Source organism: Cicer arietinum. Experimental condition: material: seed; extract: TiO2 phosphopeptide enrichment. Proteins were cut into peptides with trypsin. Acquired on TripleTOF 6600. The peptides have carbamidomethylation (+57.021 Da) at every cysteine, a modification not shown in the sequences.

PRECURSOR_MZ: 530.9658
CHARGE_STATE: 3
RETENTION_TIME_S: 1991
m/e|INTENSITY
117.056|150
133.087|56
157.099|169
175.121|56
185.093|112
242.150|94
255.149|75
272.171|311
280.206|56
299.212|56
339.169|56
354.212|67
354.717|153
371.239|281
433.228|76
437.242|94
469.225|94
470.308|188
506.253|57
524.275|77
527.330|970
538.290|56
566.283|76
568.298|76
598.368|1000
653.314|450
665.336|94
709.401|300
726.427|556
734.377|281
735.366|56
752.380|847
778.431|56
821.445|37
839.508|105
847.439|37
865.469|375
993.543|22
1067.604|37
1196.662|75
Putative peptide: SPPIEEVIQAGVVPR
Confidence: secure, 99%
Modifications: none | Elemental formula: C71H119N19O22 | Precursor error: -1.3 ppm | Protein's organism: Cicer arietinum | Order not shown by the fragments: S1-P2, P3-I4
Peak labels: [(598.368, "y6"), (527.330, "y5"), (752.380, "b7"), (726.427, "y7"), (653.314, "b6"), (865.469, "b8"), (272.171, "y2"), (709.401, "y7-17"), (371.239, "y3"), (734.377, "b7-18"), (470.308, "y4"), (157.099, "a2"), (185.093, "b2"), (839.508, "y8"), (242.150, "internal-IQ"), (437.242, "internal-PPIE"), (524.275, "b5"), (566.283, "internal-PPIEE"), (568.298, "internal-PIEEV"), (255.149, "y2-17"), (1196.662, "y11"), (354.212, "y3-17"), (506.253, "b5-18"), (175.121, "y1")]